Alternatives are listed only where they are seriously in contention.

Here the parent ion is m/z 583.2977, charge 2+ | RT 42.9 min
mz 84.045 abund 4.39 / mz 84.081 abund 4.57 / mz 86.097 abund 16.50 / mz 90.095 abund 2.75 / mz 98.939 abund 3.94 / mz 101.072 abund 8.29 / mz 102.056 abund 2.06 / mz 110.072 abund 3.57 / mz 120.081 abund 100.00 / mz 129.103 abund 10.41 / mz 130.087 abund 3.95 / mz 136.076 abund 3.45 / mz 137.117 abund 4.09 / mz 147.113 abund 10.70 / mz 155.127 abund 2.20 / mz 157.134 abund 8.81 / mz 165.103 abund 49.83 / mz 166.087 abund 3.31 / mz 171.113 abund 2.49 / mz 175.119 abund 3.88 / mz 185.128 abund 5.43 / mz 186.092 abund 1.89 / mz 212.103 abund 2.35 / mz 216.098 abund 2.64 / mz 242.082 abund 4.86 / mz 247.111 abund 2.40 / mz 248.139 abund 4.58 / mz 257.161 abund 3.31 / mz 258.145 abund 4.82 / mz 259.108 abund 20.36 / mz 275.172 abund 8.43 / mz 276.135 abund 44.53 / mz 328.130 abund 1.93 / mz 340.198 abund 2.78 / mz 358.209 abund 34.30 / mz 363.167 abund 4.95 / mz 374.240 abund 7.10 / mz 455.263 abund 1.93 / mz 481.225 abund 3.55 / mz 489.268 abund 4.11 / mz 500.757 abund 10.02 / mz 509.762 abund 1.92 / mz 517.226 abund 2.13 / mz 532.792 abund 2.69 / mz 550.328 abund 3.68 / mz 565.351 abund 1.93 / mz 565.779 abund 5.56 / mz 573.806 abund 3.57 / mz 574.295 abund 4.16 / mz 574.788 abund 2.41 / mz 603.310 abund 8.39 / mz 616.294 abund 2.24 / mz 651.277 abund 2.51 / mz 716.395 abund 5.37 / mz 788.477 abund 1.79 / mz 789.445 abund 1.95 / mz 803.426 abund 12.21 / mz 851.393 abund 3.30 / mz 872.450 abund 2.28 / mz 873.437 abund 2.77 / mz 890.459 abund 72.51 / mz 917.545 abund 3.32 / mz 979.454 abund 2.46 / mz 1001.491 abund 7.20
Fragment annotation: y1 = 147.113; y2 = 275.172; y3 = 374.240; y4 = 489.268; y5 = 603.310; y6 = 716.395; y7 = 803.426; y8 = 890.459; y9^2+ = 509.762; b2 = 276.135; b3 = 363.167; y1-H2O = 129.103; y1-NH3 = 130.087; y2-H2O = 257.161; y2-NH3 = 258.145; y8-H2O = 872.450; y8-NH3 = 873.437; y9-NH3 = 1001.491; y9-H2O^2+ = 500.757; b2-NH3 = 259.108; a2 = 248.139; precursor-H2O^2+ = 574.295; precursor-NH3^2+ = 574.788; internal QS = 216.098; immonium Q-NH3 = 84.045; immonium K-NH3 = 84.081; immonium L/I = 86.097; immonium Q = 101.072; immonium F = 120.081
Candidates:
1) FQSSLNDVQK 0.99
Share of listed intensity explained: 68%; Species: Drosophila melanogaster; Neutral mass: 1164.581 Da

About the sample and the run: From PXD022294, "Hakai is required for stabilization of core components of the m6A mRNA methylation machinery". Taxon: Drosophila melanogaster. The sample: strain: S2R+; material: cells; silac mix: Hakai knockdown (heavy) vs lacZ control knockdown (light), forward. The sample was digested using trypsin. MS2 spectra: HCD, acquired on Q Exactive Plus.